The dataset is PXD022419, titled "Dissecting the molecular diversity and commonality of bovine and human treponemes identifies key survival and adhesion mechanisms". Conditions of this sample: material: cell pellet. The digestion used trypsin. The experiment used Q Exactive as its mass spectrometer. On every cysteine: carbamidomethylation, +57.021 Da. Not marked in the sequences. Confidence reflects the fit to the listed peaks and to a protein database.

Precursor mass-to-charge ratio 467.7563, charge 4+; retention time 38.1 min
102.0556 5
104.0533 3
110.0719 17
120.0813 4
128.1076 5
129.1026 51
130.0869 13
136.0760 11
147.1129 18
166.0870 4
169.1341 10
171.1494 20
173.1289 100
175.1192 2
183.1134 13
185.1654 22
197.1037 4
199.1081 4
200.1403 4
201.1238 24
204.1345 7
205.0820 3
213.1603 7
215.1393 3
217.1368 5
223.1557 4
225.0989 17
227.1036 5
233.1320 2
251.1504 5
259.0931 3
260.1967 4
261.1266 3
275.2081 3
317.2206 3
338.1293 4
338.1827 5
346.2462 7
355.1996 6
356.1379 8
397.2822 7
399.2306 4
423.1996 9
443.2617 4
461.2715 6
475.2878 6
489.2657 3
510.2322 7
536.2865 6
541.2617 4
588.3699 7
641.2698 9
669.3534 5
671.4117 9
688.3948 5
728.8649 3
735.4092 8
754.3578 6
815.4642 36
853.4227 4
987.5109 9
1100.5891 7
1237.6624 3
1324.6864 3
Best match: SLVLMSHLGDPEKDAKK (0.99)
Molecular formula: C81H138N22O26S | Matched intensity: 72% | Source protein: Phosphoglycerate kinase (pgk, A0A0B7GTT2) | Residues: 53-69
Assigned peaks:
147.1129	y(1)
275.2081	y(2)
346.2462	y(3)
461.2715	y(4)
815.4642	y(7)
987.5109	y(9)
1100.5891	y(10)
1237.6624	y(11)
1324.6864	y(12)
201.1238	b(2)
129.1026	y(1)-H2O
130.0869	y(1)-NH3
443.2617	y(4)-H2O
399.2306	y(7)-H2O^2+
183.1134	b(2)-H2O
173.1289	a(2)
185.1654	int LV-CO
197.1037	int SH-CO
199.1081	int PE-CO
200.1403	int AK
213.1603	int LV
223.1557	int HL-CO
225.0989	int SH
227.1036	int PE
251.1504	int HL
338.1293	int MSH-H2O
338.1827	int SHL
355.1996	int PEK
356.1379	int MSH
423.1996	int HLGD
541.2617	int PEKDA
669.3534	int PEKDAK
102.0556	immonium E
104.0533	immonium M
110.0719	immonium H